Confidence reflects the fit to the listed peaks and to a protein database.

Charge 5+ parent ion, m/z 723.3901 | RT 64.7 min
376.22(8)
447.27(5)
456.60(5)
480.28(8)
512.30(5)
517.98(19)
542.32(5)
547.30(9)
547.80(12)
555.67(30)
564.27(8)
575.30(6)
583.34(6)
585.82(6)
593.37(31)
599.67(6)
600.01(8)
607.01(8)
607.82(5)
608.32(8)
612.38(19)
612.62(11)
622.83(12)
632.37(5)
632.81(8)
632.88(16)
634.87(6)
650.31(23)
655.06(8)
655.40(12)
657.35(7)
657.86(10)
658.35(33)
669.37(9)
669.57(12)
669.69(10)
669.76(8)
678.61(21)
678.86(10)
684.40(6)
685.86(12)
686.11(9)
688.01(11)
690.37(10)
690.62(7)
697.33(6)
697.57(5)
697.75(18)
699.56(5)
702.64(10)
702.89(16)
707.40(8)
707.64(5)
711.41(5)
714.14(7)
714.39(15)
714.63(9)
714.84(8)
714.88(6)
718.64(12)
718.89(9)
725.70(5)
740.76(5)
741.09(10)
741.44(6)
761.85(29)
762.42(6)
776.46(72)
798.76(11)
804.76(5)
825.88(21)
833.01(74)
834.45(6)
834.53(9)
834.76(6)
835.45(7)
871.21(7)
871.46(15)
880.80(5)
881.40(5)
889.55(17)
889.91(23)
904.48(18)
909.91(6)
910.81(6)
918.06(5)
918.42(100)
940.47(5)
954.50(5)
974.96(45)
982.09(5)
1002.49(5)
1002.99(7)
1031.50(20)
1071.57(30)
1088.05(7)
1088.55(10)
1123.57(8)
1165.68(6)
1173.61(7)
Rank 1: TKIKEKQIANNVAIIIGQQEEM[Oxidation]NAVREC[Carbamidomethyl]QKL
Match probability: 90%
Modified residues: oxidation on M22 and carbamidomethylation on C28; Monoisotopic mass: 3611.9127 Da; Mass error: +0.4 ppm; Intensity explained: 55%; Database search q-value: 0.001; Peptide ends: one end was not made by the enzyme
Explained peaks: {"632.81": "y10++", "697.33": "y11++ +E", "761.85": "y12++ +E", "825.88": "y13++ +Q", "889.91": "y14++ +Q", "918.42": "y15++ +G", "612.62": "y15+++", "974.96": "y16++ +I", "650.31": "y16+++", "1031.50": "y17++ +I", "688.01": "y17+++", "1088.05": "y18++ +I", "725.70": "y18+++", "1123.57": "y19++ +A", "634.87": "b11++", "684.40": "b12++ +V", "456.60": "b12+++", "480.28": "b13+++ +A", "776.46": "b14++ +I", "517.98": "b14+++", "833.01": "b15++ +I", "555.67": "b15+++", "889.55": "b16++ +I", "593.37": "b16+++", "918.06": "b17++ +G", "612.38": "b17+++", "982.09": "b18++ +Q", "655.06": "b18+++", "697.75": "b19+++ +Q", "740.76": "b20+++ +E", "881.40": "y14-NH3++", "909.91": "y15-NH3++", "583.34": "b5-NH3", "711.41": "b13-NH3++", "655.40": "b18+++ iso1", "741.09": "b20+++ iso1", "1088.55": "y18++ iso1"}

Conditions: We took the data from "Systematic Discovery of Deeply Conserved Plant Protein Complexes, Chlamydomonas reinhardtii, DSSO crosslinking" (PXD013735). This sample is of Chlamydomonas reinhardtii origin. Sample details: run type: fraction series; strain: UTEX 90; material: whole-cell native extract; treatment: DSSO crosslinking (0.5 mM, 1 hour); extract: size exclusion chromatography fraction of native extract; fraction: SEC fraction 6. The protease used was chymotrypsin. Mass spectrometer Orbitrap Fusion Lumos, fragmentation CID.